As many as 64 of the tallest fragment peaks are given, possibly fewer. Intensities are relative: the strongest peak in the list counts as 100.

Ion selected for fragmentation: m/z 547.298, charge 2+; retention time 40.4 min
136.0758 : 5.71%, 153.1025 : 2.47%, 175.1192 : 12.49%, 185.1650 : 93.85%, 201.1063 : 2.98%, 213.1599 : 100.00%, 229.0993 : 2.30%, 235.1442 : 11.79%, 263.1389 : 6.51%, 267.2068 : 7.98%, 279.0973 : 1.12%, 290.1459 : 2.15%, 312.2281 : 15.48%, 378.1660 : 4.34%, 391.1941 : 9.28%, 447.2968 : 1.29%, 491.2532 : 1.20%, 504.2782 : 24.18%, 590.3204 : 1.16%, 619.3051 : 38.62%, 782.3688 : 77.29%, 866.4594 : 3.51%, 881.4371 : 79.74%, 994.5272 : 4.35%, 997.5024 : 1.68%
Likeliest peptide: VLVYDITDR - secure
Mods: none
Theoretical neutral mass: 1092.5815 Da
Intensity explained: 96%
Bond coverage: 8 of 8
Source protein: Ras-related and estrogen-regulated growth inhibitor (RERG, Q96A58)
Residues: 81-89
Protein's organism: Homo sapiens
Measured neutral mass: 1092.581 Da
Fragment annotation:
136.0758 : 5.71% (immonium Y), 153.1025 : 2.47% (none), 175.1192 : 12.49% (y1+), 185.1650 : 93.85% (a2+), 201.1063 : 2.98% (none), 213.1599 : 100.00% (b2+), 229.0993 : 2.30% (none), 235.1442 : 11.79% (int VY-CO), 263.1389 : 6.51% (int VY), 267.2068 : 7.98% (none), 279.0973 : 1.12% (int YD), 290.1459 : 2.15% (y2+), 312.2281 : 15.48% (b3+), 378.1660 : 4.34% (int VYD), 391.1941 : 9.28% (y3+), 447.2968 : 1.29% (none), 491.2532 : 1.20% (int LVYD), 504.2782 : 24.18% (y4+), 590.3204 : 1.16% (b5+), 619.3051 : 38.62% (y5+), 782.3688 : 77.29% (y6+), 866.4594 : 3.51% (none), 881.4371 : 79.74% (y7+), 994.5272 : 4.35% (y8+), 997.5024 : 1.68% (none)

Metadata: Source species: Homo sapiens. Fragmented using HCD.